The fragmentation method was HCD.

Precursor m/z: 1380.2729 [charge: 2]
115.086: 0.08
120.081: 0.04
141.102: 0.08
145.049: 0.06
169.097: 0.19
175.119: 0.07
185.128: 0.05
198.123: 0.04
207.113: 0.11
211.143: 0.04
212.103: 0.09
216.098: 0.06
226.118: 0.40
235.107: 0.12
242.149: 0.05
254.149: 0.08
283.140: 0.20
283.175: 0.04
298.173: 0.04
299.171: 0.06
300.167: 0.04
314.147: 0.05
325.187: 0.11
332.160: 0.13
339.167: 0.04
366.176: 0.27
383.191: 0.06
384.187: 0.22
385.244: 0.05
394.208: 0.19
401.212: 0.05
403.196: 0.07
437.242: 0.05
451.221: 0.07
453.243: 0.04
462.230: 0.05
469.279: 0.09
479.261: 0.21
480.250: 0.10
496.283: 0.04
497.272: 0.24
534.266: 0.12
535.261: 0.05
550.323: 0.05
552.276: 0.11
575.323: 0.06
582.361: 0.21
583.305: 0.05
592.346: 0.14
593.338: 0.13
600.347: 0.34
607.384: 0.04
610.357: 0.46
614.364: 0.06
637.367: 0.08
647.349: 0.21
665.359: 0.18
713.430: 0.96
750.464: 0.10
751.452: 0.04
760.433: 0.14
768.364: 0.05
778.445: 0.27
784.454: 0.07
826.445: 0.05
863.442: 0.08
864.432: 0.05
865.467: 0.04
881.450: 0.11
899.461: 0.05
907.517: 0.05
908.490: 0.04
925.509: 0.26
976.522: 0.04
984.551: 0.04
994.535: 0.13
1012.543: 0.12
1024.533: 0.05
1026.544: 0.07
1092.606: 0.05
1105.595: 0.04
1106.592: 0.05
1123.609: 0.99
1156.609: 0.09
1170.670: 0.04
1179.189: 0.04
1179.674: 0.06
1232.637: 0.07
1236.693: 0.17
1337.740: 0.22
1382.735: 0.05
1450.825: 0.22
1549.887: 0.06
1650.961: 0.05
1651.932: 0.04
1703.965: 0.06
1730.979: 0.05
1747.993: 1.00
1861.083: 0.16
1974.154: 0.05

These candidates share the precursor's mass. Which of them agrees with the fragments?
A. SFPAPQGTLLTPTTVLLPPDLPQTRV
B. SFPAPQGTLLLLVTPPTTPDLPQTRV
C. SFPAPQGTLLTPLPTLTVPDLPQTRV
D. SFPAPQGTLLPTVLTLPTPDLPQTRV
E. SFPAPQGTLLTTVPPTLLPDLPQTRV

D = SFPAPQGTLLPTVLTLPTPDLPQTRV.

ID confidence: confident
Interpreted peaks: 120.08 (immonium F); 141.10 (int PA-28); 169.10 (int PA); 198.12 (int PQ-28); 207.11 (a2); 211.14 (int LP); 226.12 (int PQ); 235.11 (b2); 283.14 (int PQG); 298.17 (int PTV); 314.15 (b3-18); 332.16 (b3); 384.19 (int PQGT); 385.24 (int GTLL); 394.21 (int PAPQ); 403.20 (b4); 497.27 (int PQGTL); 552.28 (int PAPQGT); 600.35 (y5); 610.36 (int PQGTLL); 713.43 (y6); 768.36 (b8-18); 881.45 (b9-18); 899.46 (b9); 908.49 (y8-17); 925.51 (y8); 984.55 (a10); 994.54 (b10-18); 1012.54 (b10); 1105.60 (y10-18); 1106.59 (y10-17); 1123.61 (y10); 1170.67 (y22-17(2+)); 1236.69 (y11); 1337.74 (y12); 1450.83 (y13); 1549.89 (y14); 1730.98 (y16-17); 1747.99 (y16); 1861.08 (y17); 1974.15 (y18)